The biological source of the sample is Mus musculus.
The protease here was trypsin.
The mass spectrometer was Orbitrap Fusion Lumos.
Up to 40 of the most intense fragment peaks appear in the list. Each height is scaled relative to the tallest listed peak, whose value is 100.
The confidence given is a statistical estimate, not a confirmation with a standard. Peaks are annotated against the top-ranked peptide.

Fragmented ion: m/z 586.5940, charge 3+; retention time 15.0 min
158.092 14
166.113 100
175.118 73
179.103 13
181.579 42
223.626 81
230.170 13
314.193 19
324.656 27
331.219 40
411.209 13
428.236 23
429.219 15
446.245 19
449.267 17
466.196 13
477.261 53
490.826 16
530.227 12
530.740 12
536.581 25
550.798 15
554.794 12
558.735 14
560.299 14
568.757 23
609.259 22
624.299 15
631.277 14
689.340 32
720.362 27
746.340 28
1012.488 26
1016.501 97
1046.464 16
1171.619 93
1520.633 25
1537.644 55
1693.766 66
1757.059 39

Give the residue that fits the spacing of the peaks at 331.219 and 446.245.
Difference 115.026, in line with asparagine (N) with deamidation (residue mass 115.027).

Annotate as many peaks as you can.
158.09 y(1)-NH3, 166.11 y(2)^2+, 175.12 y(1), 223.63 y(3)^2+, 314.19 y(2)-NH3, 324.66 y(5)^2+, 331.22 y(2), 428.24 y(3)-H2O, 429.22 y(3)-NH3, 446.25 y(3), 449.27 a(2), 477.26 b(2), 558.74 y(9)-H2O^2+, 560.30 b(3)-CH4SO, 624.30 b(3), 631.28 y(5)-NH3, 689.34 b(4)-CH4SO, 1046.46 b(7)-CH4SO

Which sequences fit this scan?
(tmtpro)-GDM(ox)EQNDSDN(deam)RR (0.99)

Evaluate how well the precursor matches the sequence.
Theoretical m/z 586.5942; mass error -0.3 ppm.

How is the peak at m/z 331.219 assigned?
The annotation at m/z 331.219 is y(2), which stands for the last 2 residues (RR), charge 1+.

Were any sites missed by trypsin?
1; cleavage was missed after R11.